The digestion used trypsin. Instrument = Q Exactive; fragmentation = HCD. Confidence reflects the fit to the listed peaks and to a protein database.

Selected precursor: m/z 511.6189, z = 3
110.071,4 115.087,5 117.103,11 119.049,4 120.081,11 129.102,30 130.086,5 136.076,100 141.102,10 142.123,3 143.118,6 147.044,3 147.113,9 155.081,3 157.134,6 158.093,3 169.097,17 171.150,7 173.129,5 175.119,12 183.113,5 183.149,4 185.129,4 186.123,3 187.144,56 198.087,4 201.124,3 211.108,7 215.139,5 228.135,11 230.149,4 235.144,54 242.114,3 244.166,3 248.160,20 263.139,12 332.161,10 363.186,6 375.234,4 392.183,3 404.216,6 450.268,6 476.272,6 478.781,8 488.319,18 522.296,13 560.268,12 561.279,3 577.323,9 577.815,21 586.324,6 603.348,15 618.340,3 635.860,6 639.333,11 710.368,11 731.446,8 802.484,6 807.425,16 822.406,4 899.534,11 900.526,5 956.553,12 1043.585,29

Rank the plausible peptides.
YVVQSGPAKDLSLR
Match confidence: high, 99%
Alternatives: none

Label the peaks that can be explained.
136.076 -> immonium Y, 235.144 -> a2, 1043.585 -> y10, 577.815 -> y11-NH3²⁺, 488.319 -> y4, 169.097 -> internal-PA, 603.348 -> y5, 522.296 -> y10²⁺, 175.119 -> y1, 263.139 -> b2, 956.553 -> y9, 560.268 -> b5-NH3, 899.534 -> y8, 228.135 -> internal-VQ, 141.102 -> internal-PA-CO, 577.323 -> y11-H2O²⁺, 731.446 -> y6, 478.781 -> y9²⁺, 802.484 -> y7, 635.860 -> y12²⁺, 450.268 -> y8²⁺, 586.324 -> y11²⁺, 173.129 -> internal-LS-CO, 183.113 -> internal-LS-H2O, 375.234 -> y3, 201.124 -> internal-LS, 155.081 -> internal-GP, 242.114 -> internal-SGP, 158.093 -> y1-NH3

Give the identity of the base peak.
Peak at m/z 136.076, assigned immonium Y: the immonium ion of tyrosine.

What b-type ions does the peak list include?
b2.